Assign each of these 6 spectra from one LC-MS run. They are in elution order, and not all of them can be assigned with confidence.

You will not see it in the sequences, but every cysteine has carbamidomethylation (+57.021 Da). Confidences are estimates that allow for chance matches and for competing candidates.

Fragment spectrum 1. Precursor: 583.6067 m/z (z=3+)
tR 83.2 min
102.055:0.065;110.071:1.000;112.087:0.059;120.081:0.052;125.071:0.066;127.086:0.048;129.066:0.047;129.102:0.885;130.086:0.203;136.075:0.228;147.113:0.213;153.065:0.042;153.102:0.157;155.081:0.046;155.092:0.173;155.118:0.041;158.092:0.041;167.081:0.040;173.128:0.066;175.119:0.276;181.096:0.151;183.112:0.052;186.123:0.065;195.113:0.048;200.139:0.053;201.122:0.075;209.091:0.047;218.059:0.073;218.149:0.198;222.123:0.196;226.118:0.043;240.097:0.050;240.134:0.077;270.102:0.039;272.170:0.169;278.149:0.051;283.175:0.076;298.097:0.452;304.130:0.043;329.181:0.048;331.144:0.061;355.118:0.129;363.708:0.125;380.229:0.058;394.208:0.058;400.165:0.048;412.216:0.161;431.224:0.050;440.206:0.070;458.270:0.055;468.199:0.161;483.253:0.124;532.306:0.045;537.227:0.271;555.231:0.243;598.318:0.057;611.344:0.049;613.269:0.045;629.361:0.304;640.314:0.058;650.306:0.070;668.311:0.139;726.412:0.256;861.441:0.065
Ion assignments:
imm. E	102.055
imm. H	110.071
PG-CO internal	127.086
y1-H2O	129.102
y1-NH3	130.086
y1	147.113
PG internal	155.081
GK internal	186.123
PP internal	195.113
y2-H2O	200.139
y2-NH3	201.122
CG internal	218.059
y2	218.149
a2	270.102
PGK internal	283.175
b2	298.097
y3-H2O	329.181
CGL internal	331.144
b3	355.118
y7^2	363.708
PPGK internal	380.229
PGKE internal	412.216
a4	440.206
b4	468.199
PGKEA internal	483.253
y5	532.306
b5-H2O	537.227
b5	555.231
y6-H2O	611.344
y6	629.361
b6-H2O	650.306
b6	668.311
y7	726.412
Putative IDs:
* HCGLSLSST[+79.9663]PPGKEAK: tentative
* HCGLSLS[+79.9663]STPPGKEAK: speculative
* HCGLSLSS[+79.9663]TPPGKEAK: speculative
The peaks do not settle the modification site.
Source protein: Centromere protein U (CENPU, Q71F23)
Species: Homo sapiens

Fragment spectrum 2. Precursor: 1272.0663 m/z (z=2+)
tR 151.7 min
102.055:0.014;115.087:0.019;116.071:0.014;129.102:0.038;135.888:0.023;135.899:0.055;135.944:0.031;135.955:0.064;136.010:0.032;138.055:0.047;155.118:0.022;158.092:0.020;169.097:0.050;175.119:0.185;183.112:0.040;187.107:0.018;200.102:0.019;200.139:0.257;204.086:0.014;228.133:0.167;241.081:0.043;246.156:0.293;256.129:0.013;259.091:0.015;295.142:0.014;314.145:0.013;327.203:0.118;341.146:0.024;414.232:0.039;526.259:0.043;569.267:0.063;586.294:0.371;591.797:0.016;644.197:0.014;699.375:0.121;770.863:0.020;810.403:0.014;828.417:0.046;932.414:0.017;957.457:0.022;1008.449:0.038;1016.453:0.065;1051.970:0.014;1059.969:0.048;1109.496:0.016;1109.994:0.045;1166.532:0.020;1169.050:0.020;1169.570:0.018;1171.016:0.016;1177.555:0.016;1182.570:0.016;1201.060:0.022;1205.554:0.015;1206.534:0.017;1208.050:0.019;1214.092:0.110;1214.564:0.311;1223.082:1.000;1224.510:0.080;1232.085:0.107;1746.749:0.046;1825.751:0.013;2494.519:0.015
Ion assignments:
imm. E	102.055
y1-NH3	158.092
PA internal	169.097
y1	175.119
VS internal	187.107
a2	200.139
b2	228.133
EE-H2O internal	241.081
y2	246.156
SPA internal	256.129
EE internal	259.091
b3	327.203
PGGE internal	341.146
b4	414.232
y6-NH3	569.267
y6	586.294
y11-H3PO4^2	591.797
y7	699.375
y14-H3PO4^2	770.863
y8-H2O	810.403
y8	828.417
y16-H3PO4^2	932.414
y9	957.457
y18-H3PO4^2	1016.453
y19-H3PO4^2	1059.969
y20-H3PO4^2	1109.496
y11-H3PO4	1182.570
y21-NH3^2	1206.534
precursor-H3PO4^2	1223.082
b15-H3PO4	1746.749
Putative IDs:
* NLVSPAYCTQES[+79.9663]REEIPGGEAR: good
Formula: C102H164N31O41PS
Theoretical neutral mass: 2542.1159 Da
Source protein: Gamma-taxilin (TXLNG, Q9NUQ3)
Species: Homo sapiens

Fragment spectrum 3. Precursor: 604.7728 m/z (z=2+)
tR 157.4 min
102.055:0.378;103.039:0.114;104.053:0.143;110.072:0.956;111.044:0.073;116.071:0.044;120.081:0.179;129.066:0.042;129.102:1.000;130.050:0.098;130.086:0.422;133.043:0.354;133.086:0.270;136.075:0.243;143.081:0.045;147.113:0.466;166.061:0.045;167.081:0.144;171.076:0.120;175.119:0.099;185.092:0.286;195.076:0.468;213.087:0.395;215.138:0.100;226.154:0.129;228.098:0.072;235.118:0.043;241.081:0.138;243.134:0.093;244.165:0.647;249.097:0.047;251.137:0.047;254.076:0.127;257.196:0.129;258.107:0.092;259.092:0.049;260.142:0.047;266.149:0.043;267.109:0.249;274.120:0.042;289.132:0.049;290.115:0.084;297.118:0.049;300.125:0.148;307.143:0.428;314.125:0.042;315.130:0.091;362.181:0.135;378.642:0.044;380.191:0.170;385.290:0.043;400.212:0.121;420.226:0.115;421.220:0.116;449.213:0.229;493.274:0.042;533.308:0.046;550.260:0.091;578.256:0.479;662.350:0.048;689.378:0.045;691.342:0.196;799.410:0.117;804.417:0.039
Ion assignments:
imm. E	102.055
imm. H	110.072
y1-H2O	129.102
y1-NH3	130.086
imm. C(cam)	133.043
y1	147.113
b2-H3PO4	213.087
y2-H2O	289.132
y2-NH3	290.115
y2	307.143
HEI-H2O internal	362.181
HEI internal	380.191
y6^2	400.212
y3	420.226
b4-H3PO4	449.213
HEIL internal	493.274
y4	533.308
b5-H3PO4	578.256
y5	662.350
b6-H3PO4	691.342
y6	799.410
b7-H3PO4	804.417
Putative IDs:
* [+42.0106]-S[+79.9663]TVHEILCK: tentative
* [+42.0106]-ST[+79.9663]VHEILCK: tentative
The peaks do not settle the modification site.

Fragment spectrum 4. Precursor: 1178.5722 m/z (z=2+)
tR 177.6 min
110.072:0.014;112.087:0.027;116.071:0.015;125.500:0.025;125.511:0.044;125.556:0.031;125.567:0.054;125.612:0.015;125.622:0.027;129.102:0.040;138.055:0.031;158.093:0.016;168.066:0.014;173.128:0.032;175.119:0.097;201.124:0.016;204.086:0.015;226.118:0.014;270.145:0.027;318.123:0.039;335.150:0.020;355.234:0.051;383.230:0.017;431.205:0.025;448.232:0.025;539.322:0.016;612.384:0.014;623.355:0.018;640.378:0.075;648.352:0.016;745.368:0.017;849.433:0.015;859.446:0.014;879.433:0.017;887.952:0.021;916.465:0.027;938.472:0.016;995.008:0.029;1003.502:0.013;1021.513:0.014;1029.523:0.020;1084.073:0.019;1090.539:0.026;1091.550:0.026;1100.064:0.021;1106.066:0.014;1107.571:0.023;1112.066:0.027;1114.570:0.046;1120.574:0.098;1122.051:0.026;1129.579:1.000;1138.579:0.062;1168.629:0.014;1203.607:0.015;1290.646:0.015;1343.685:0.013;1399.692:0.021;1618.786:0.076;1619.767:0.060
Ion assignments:
imm. R-NH3	112.087
y1-NH3	158.093
a2	173.128
y1	175.119
b2	201.124
b3-H3PO4	270.145
y2-NH3	318.123
y2	335.150
b4-H3PO4	383.230
y3-NH3	431.205
y3	448.232
b6-H3PO4	640.378
y5	648.352
y6-NH3	745.368
b18-H3PO4^2	849.433
y7	859.446
y17-NH3^2	879.433
y17^2	887.952
y8	916.465
y18^2	938.472
y19^2	995.008
y9	1003.502
y20-H3PO4^2	1029.523
y10	1090.539
y10 M+1	1091.550
precursor-H3PO4^2	1129.579
b12-H3PO4	1168.629
y11	1203.607
y12	1290.646
y16	1618.786
Putative IDs:
* SIS[+79.9663]LTRPGSSSLSSGPNSILCR: good
Formula: C93H163N30O37PS
Theoretical neutral mass: 2355.1254 Da
Source protein: Pleckstrin homology domain-containing family A member 2 (PLEKHA2, Q9HB19)
Species: Homo sapiens

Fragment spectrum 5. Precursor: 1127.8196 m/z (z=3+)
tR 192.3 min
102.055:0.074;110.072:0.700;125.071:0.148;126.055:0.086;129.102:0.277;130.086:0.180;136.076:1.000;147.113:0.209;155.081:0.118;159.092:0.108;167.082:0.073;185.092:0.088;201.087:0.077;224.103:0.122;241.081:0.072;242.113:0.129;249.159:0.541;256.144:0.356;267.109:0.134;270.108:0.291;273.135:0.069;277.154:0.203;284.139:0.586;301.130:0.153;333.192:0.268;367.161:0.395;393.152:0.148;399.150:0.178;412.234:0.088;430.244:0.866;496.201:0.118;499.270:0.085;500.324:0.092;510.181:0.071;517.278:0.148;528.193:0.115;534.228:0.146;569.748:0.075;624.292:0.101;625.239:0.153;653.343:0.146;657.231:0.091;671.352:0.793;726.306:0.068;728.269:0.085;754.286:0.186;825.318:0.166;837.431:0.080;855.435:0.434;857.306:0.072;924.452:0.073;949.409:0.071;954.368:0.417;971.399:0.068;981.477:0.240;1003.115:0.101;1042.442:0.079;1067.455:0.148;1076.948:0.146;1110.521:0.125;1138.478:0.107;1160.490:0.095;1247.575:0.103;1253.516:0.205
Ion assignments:
imm. E	102.055
imm. H	110.072
y1-H2O	129.102
y1-NH3	130.086
imm. Y	136.076
y1	147.113
PG internal	155.081
imm. W	159.092
PS-H2O internal	167.082
PS internal	185.092
EA internal	201.087
SPG-H2O internal	224.103
SPG internal	242.113
a2	249.159
PW-CO internal	256.144
HE internal	267.109
PGD internal	270.108
YH-CO internal	273.135
b2	277.154
PW internal	284.139
YH internal	301.130
y2	333.192
PPGD internal	367.161
PGDE internal	399.150
y3-H2O	412.234
y3	430.244
PPGDE internal	496.201
y4-H2O	499.270
y4	517.278
PGDEE internal	528.193
y12-H3PO4^2	624.292
y6-H2O	653.343
PGDEEE internal	657.231
y6	671.352
y8-H2O	837.431
y8	855.435
y9-H3PO4	924.452
y10-H3PO4	981.477
y11-H3PO4	1110.521
y12-H3PO4	1247.575
Putative IDs:
* LYPPGDEEEAELADSSGLYHEGS[+79.9663]PSPGSPWK: good
Formula: C146H210N35O56P
Theoretical neutral mass: 3380.4398 Da
Source protein: NFATC2-interacting protein (NFATC2IP, Q8NCF5)
Species: Homo sapiens

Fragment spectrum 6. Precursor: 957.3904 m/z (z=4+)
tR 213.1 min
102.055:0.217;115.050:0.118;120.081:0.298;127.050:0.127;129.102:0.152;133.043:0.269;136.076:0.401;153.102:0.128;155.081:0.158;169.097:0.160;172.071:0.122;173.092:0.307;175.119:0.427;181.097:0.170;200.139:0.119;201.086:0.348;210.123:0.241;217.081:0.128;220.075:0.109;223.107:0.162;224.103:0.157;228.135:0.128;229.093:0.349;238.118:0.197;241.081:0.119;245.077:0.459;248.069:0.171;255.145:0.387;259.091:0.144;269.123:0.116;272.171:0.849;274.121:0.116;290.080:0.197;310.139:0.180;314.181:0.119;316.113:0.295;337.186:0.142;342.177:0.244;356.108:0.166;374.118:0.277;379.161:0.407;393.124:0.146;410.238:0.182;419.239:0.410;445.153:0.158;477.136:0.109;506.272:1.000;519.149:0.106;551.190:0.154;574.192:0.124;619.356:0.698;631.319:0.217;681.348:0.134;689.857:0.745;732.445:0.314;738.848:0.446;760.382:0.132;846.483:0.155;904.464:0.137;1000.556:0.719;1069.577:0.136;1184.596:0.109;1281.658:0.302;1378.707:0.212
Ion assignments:
imm. E	102.055
GG internal	115.050
imm. F	120.081
imm. C(cam)	133.043
imm. Y	136.076
PG internal	155.081
GN internal	172.071
a2	173.092
y1	175.119
NL-CO internal	200.139
b2	201.086
y3^2	210.123
ED-CO internal	217.081
NL internal	228.135
GGN internal	229.093
EE-H2O internal	241.081
ED internal	245.077
y2-NH3	255.145
EE internal	259.091
PGN internal	269.123
y2	272.171
LC internal	274.121
EC internal	290.080
PPD internal	310.139
b3	316.113
GGNL internal	342.177
EDE-H2O internal	356.108
EDE internal	374.118
y3	419.239
b4	445.153
PPDS[+79.9663] internal	477.136
y4	506.272
CEND internal	519.149
b5	574.192
y5	619.356
y13-H3PO4^2	689.857
y6	732.445
y13^2	738.848
y7	846.483
y9	1000.556
y10-H3PO4	1069.577
y11-H3PO4	1184.596
y12-H3PO4	1281.658
y13-H3PO4	1378.707
Putative IDs:
* AEDEECENDGVGGNLLCS[+79.9663]YGTPPDS[+79.9663]PGNLLSFPR: tentative
* AEDEECENDGVGGNLLCSY[+79.9663]GTPPDS[+79.9663]PGNLLSFPR: speculative
* AEDEECENDGVGGNLLCSYGT[+79.9663]PPDS[+79.9663]PGNLLSFPR: speculative
The peaks do not settle the modification site.
Source protein: Phosphatidylinositol 5-phosphate 4-kinase type-2 beta (PIP4K2B, P78356)
Species: Homo sapiens

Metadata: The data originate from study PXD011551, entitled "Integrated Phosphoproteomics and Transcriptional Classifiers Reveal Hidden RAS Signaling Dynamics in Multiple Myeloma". This one is from Homo sapiens. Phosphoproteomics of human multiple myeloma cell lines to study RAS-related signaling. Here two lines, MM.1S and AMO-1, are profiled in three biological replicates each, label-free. The sample: health: multiple myeloma; strain: MM.1S; extract: phosphopeptide enrichment (Fe3+-IMAC). Digested with trypsin. These are HCD spectra acquired on Q Exactive Plus.